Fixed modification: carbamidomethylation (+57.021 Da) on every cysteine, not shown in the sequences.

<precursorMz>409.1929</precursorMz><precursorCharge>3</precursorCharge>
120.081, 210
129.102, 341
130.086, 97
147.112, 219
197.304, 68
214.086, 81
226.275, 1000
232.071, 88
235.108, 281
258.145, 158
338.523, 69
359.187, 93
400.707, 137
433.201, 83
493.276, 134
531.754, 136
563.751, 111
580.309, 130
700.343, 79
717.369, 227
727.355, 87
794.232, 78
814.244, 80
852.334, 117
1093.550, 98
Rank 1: VDFM[Oxidation]HSFAQK 99%
PTMs: oxidation on M4; Elemental formula: C55H80N14O16S; Calculated monoisotopic mass: 1224.5597 Da; Precursor mass error: -2.3 ppm; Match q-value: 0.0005; Species: Chlamydomonas reinhardtii; Residues the ladder does not order: D2-M4, F7-Q9
Peak assignments: imm. F = 120.081, y1-H2O = 129.102, y1-NH3 = 130.086, y1 = 147.112, y2-NH3 = 258.145, y6++ = 359.187, y4 = 493.276, y9-CH4SO++ = 531.754, y9++ = 563.751, y5 = 580.309, y6-NH3 = 700.343, y6 = 717.369

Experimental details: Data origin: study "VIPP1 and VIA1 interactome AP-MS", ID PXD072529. Species listed for the study: Synechocystis sp. PCC 6803 and Chlamydomonas reinhardtii. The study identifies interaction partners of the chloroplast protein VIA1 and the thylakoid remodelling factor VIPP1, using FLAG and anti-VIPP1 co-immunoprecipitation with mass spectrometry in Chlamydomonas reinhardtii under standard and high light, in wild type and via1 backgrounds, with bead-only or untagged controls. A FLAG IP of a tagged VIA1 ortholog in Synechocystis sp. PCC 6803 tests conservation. Recorded for this sample: extract: co-immunoprecipitation eluate, in-gel trypsin digest. Protease for the digest: trypsin. Method used for fragmentation: HCD.